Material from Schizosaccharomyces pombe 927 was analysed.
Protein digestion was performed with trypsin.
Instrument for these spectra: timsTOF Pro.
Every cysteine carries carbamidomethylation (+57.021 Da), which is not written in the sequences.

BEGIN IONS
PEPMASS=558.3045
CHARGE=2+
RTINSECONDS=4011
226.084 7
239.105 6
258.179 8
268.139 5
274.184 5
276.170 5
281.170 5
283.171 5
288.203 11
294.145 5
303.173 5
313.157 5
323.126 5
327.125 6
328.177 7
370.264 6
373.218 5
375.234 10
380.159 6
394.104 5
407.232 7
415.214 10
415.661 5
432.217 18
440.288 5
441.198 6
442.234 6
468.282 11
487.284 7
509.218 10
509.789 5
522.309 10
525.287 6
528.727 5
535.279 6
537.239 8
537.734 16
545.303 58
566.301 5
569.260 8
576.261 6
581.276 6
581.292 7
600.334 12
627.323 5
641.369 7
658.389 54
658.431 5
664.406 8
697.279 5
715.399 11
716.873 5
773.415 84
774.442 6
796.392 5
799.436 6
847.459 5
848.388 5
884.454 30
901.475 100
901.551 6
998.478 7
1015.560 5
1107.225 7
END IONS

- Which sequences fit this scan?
  1. TLQDLLEQR	firm, 99%

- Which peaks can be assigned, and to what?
  303.173 is y2+ | 432.217 is y3+ | 545.303 is y4+ | 658.389 is y5+ | 773.415 is y6+ | 901.475 is y7+ | 641.369 is y5-NH3+ | 884.454 is y7-NH3+ | 442.234 is y7-H2O++ | 441.198 is b4-NH3+

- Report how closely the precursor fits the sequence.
  Error in ppm: -3.4 (calculated m/z 558.3064).

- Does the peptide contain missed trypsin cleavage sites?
  It has none.